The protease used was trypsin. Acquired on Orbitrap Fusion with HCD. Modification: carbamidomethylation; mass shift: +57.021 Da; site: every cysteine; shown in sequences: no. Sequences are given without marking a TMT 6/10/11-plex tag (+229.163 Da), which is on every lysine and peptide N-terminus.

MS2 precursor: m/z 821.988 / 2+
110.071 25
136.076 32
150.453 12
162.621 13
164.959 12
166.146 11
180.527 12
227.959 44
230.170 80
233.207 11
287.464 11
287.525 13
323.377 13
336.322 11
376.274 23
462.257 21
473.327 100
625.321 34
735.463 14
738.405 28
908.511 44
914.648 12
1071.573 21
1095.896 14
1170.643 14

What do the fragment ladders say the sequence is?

In neutral form, the 2+ precursor at m/z 821.988 has a mass of 1641.961 Da.

y ladder (C-terminus first), start = water + proton (19.018):
y1 376.274: +357.256 = K(+229.16)
y2 473.327: +97.053 = P
y4 735.463: +262.136 = perhaps V + Y (order unknown)
MH+ minus the last y ion: 907.51 = a gap, left open

Take a proton (1.007) as the start and read the b series from the N-terminus:
b2 462.257: +461.250 = perhaps M + T, after taking off the terminal +229.16 (order unknown)
b3 625.321: +163.064 = Y
b4 738.405: +113.084 = L/I
b6 908.511: +170.106 = perhaps A + V, or G + L/I (order unknown)
b7 1071.573: +163.062 = Y
b8 1170.643: +99.070 = V
Delta (MH+ - H2O - last b): 454.32 = perhaps K(+229.16) + P (order unknown)

Reading, N- to C-terminus: (461.250 Da)YL(170.106 Da)YVPK (unresolved stretches are given as masses). I and L are not distinguished.

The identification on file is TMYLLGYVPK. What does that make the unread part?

The gap of 461.250 is [+229.1629]-TM, calculated 461.251.
The gap of 170.106 is LG, calculated 170.106.
Peptide mass: 1641.957 Da (calculated).

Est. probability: 0.99
Labelled peaks: imm. Y (136.076); whole tag (230.170); y1+ (376.274); b2+ (462.257); y2+ (473.327); b3+ (625.321); y4+ (735.463); b4+ (738.405); b6+ (908.511); b7+ (1071.573); b8+ (1170.643)